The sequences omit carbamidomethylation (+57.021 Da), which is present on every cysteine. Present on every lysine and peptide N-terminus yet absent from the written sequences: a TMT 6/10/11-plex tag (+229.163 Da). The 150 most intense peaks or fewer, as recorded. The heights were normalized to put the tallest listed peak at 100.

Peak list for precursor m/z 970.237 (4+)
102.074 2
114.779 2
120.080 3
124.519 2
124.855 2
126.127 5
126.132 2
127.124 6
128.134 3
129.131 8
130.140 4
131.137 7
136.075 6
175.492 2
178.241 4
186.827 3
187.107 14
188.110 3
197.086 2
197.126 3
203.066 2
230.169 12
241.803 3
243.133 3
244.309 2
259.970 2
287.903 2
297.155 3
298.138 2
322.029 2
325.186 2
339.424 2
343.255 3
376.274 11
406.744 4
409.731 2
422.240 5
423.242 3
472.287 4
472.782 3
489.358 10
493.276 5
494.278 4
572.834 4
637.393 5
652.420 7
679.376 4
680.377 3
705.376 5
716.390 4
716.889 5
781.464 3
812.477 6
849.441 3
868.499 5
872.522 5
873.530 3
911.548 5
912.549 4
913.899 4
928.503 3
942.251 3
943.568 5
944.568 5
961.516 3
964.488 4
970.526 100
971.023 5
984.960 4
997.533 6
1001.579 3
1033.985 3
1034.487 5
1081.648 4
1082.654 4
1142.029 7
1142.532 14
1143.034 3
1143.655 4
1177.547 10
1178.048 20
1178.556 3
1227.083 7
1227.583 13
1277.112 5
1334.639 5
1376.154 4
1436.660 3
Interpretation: YSPQLEDAGSEEFREVSEAVVDTLESEYLK (probable, 90%)
Molecular formula: C165[13C]8H267N37[15N]2O61 | Explained intensity: 37% | Cleavages seen: 11 of 29 | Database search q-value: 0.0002 | Source protein: Heparan sulfate proteoglycan 2 (HSPG2, A0ABI8AJX6) | Position in protein: 96-125 | Measured neutral mass: 3876.919 Da | Order taken from the database: Y1-Q4, L5-V16, S17-E18, V21-L24
Annotated peaks:
120.080  imm F
126.127  reporter
126.132  reporter
127.124  reporter
128.134  reporter
129.131  reporter
130.140  reporter
131.137  reporter
136.075  imm Y
230.169  whole tag
376.274  y1
489.358  y2
652.420  y3
705.376  b4
781.464  y4
868.499  y5
997.533  y6
1033.985  b16^2
1034.487  b16^2 M+1
1142.029  b18^2
1142.532  b18^2 M+1
1143.034  b18^2 M+2
1177.547  b19^2
1178.048  b19^2 M+1
1178.556  b19^2 M+2
1227.083  b20^2
1227.583  b20^2 M+1

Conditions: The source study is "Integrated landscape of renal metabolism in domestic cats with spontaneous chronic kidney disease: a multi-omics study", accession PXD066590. Species of origin: Felis catus. Conditions of this sample: material: kidney cortex. Protease used: trypsin. For these measurements the instrument was Orbitrap Fusion Lumos.